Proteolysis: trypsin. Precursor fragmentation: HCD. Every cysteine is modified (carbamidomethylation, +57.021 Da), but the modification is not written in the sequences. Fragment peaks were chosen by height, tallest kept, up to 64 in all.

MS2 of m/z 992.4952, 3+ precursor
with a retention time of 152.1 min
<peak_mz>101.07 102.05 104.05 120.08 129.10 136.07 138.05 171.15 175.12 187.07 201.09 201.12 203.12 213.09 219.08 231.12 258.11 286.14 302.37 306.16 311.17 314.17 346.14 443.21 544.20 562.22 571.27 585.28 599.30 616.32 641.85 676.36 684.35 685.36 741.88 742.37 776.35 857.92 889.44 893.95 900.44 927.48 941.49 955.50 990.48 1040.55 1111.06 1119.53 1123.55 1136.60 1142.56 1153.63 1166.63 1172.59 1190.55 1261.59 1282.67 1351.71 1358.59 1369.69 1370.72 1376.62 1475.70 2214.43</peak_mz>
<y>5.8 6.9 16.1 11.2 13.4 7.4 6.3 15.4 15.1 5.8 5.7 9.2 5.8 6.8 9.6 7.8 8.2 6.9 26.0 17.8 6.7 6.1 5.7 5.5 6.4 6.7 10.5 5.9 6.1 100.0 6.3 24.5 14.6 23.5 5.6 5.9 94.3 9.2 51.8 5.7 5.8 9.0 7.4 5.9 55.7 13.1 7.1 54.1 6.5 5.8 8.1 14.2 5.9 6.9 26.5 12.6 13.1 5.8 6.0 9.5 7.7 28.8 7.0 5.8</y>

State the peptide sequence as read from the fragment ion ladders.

The precursor, m/z 992.4952 with charge state 3+, has neutral mass 2974.464 Da.

Reading from the C-terminal end, the y series starts at water plus a proton (19.018):
y1 175.12: +156.10 = R
y2 306.16: +131.04 = M
y? 616.32: +310.16 = a gap of unknown composition
y? 776.35: +160.03 = C(+57.02)
y? 889.44: +113.09 = L/I
y? 990.48: +101.04 = T
y? 1119.53: +129.05 = E
y? 1190.55: +71.02 = A
y? 1261.59: +71.04 = A
y? 1376.62: +115.03 = D
y? 1475.70: +99.08 = V
Delta mass, final y ion to intact peptide (MH+): 1499.77 = a gap of unknown composition

Starting from a proton (1.007), the b series reads from the N-terminus:
b? 314.17: +313.16 = a gap of unknown composition
b? 443.21: +129.04 = E
b? 571.27: +128.06 = Q
b? 684.35: +113.08 = L/I
b? 927.48: +243.13 = a mass that would fit D + K, or R + S
b? 1040.55: +113.07 = L/I
b? 1153.63: +113.08 = L/I
b? 1282.67: +129.04 = E
b? 1369.69: +87.02 = S

Joining the ladders at b 1369.69 and y 1475.70: 131.09 = M

Together the steps give [313.16 Da]EQL[243.13 Da]LLESMVDAAETLC[310.16 Da]MR, with each open stretch written as its mass. Each L may be isoleucine.

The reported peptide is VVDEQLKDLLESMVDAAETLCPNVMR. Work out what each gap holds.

The gap of 313.16 is VVD, calculated 313.164.
The gap of 243.13 is KD, calculated 243.122.
The gap of 310.16 is PNV, calculated 310.164.
Total: 2974.445 Da calculated, 2974.464 Da from the precursor.

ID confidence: 90%
Ion assignments: 101.07 Imm-Q | 102.05 Imm-E | 104.05 Imm-M | 171.15 a2 | 175.12 y1 | 187.07 DA internal | 201.09 AE internal | 203.12 y3++ | 219.08 SM internal | 231.12 MV internal | 258.11 EQ internal | 286.14 VDA internal | 306.16 y2 | 311.17 PNV internal | 314.17 b3 | 346.14 MVD internal | 443.21 b4 | 571.27 b5 | 599.30 y5-NH3 | 616.32 y5 | 641.85 b11++ | 676.36 b12-H2O++ | 684.35 b6 | 685.36 b12++ | 741.88 b13-H2O++ | 742.37 b13-NH3++ | 776.35 y6 | 857.92 b15++ | 889.44 y7 | 927.48 b8 | 990.48 y8 | 1040.55 b9 | 1119.53 y9 | 1136.60 b10-NH3 | 1153.63 b10 | 1190.55 y10 | 1261.59 y11 | 1282.67 b11 | 1351.71 b12-H2O | 1358.59 y12-H2O | 1369.69 b12 | 1376.62 y12 | 1475.70 y13